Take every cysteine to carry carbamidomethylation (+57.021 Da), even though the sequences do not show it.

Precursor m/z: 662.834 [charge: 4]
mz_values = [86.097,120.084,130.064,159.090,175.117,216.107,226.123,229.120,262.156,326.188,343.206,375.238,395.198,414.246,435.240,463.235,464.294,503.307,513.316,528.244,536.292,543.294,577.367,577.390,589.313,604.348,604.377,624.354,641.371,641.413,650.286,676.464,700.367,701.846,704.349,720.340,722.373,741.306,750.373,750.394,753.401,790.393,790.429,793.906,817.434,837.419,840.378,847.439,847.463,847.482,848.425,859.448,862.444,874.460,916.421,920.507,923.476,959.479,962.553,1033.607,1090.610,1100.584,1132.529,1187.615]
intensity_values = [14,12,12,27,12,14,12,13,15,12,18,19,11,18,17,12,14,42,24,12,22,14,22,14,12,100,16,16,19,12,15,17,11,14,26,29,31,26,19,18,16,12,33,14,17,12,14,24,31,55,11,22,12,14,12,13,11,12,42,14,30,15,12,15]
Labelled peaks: L/I immonium 86.097 | y3 435.240 | internal HPLD 463.235 | y4 536.292 | b6 589.313 | y11²⁺ 701.846 | b7 704.349 | y5 722.373 | y12²⁺ 750.373 | y13²⁺ 793.906 | b8 817.434 | y14²⁺ 837.419 | y6 859.448 | b9 874.460 | y8 1100.584 | y9 1187.615
Best match: GPSHPLDLGTSSPNTSQIHWTPYR
Conf.: 99%
Modified residues: none; Organism: Homo sapiens; Neutral mass: 2647.307 Da; Residues whose order the peaks leave open: G1-L6, N14-T15, Q17-I18, P22-R24

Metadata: Taxon: Homo sapiens. Digestion: trypsin. What were the spectra measured on? TripleTOF 5600.